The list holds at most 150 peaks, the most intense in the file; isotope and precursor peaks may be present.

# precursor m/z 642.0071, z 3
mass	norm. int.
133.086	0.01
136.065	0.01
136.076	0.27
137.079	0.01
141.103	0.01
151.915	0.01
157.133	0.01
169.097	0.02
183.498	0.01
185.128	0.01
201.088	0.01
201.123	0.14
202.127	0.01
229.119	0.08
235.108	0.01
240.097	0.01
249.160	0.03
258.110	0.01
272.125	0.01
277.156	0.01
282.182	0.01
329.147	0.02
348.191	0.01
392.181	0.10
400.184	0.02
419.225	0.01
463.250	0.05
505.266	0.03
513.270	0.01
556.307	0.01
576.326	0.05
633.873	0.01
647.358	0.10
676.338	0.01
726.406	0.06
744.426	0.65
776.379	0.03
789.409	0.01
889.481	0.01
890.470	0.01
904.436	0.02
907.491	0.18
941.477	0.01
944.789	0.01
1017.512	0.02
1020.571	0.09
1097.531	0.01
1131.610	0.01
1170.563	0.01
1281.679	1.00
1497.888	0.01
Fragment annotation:
463.250 → y4
576.326 → y5
744.426 → y7
907.491 → y8
1020.571 → y9
229.119 → b2
392.181 → b3
505.266 → b4
776.379 → b7
904.436 → b8
1017.512 → b9
726.406 → y7-H2O
889.481 → y8-H2O
890.470 → y8-NH3
1131.610 → y10-NH3
201.123 → a2
141.103 → int(PA-CO)
157.133 → int(LA-CO)
169.097 → int(PA)
185.128 → int(LA)
201.088 → int(AE)
240.097 → int(EQ-H2O)
249.160 → int(LY-CO)
258.110 → int(EQ)
272.125 → int(AAE)
277.156 → int(LY)
282.182 → int(PAI)
329.147 → int(AEQ)
348.191 → int(YLA)
400.184 → int(AAEQ)
419.225 → int(YLAA)
136.076 → imm. Y
137.079 → imm. Y M+1
202.127 → a2 M+1
Rank 1: DLYLAAEQIYPAINTTK
Probability correct: 99%
Modifications: none | Elemental formula: C88H138N20O28 | Precursor error: +0.3 ppm | Matched intensity: 62% | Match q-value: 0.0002 | Measured neutral mass: 1922.999 Da | Stretches of unproven order: D1-L2, A5-E7, P11-A12, N14-K17

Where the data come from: The study covers Spodoptera frugiperda and Trichoplusia ni. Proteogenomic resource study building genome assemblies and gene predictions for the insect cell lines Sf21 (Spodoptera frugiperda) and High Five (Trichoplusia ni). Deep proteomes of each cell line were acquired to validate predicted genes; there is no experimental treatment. Experimental condition: strain: High Five; material: cells; extract: tryptic peptides, high pH reversed-phase prefractionated; method: MaxQuant Andromeda peak list, HCD FTMS. Protease for the digest: trypsin. Multiply charged fragments may be listed at their singly charged m/z, since the data were charge-deconvoluted.